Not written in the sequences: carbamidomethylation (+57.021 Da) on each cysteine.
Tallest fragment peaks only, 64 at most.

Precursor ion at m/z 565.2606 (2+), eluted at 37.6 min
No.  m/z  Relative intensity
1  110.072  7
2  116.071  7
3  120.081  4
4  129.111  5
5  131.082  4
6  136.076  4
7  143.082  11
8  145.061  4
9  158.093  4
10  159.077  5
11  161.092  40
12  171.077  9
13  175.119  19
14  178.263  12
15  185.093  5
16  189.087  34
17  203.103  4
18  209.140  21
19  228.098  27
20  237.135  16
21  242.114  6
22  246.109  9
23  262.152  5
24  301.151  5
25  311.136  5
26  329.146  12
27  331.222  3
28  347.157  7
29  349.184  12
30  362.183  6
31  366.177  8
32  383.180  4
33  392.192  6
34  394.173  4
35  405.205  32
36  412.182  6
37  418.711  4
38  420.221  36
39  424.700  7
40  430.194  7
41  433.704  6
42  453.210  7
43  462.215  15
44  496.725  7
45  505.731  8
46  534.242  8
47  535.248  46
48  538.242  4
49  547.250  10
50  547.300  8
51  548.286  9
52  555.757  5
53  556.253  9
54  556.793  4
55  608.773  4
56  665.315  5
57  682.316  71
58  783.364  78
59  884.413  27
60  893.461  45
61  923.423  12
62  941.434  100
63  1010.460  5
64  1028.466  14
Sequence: TSGTTFDASSR (0.99)
Modified residues: none
Chemical formula: C45H72N14O20
Calculated monoisotopic mass: 1128.5047 Da
Share of listed intensity explained: 69%
Cleavages seen: 10 of 10
Species: Rhizobium etli
Neutral mass: 1128.507 Da
Peptide ends: one end was not made by the enzyme
Order not fixed by the main ion series: none
Fragment ions:
y1	175.119
y2	262.152
y3	349.184
y4	420.221
y5	535.248
y6	682.316
y7	783.364
y8	884.413
y9	941.434
y10	1028.466
b2	189.087
b3	246.109
b4	347.157
y1-NH3	158.093
y7-H2O²⁺	383.180
y8-H2O²⁺	433.704
y9-H2O	923.423
y9-H2O²⁺	462.215
y10-H2O	1010.460
y10-H2O²⁺	505.731
b2-H2O	171.077
b3-H2O	228.098
b4-H2O	329.146
b5-H2O	430.194
a2	161.092
precursor-H2O²⁺	556.253
internal GT-CO	131.082
internal SG	145.061
internal GT	159.077
internal TT-H2O	185.093
internal TT	203.103
imm. F	120.081

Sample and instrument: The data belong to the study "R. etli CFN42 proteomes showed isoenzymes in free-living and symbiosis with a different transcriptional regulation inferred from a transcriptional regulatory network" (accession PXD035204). This one is from Rhizobium etli CFN 42. Recorded for this sample: strain: CFN42; material: free-living cells; setting: free-living culture; time: 6 h growth; medium: minimal medium with ammonium chloride and succinate. Proteins were cut into peptides with trypsin. The fragmentation method was HCD, and the measurements were made on LTQ.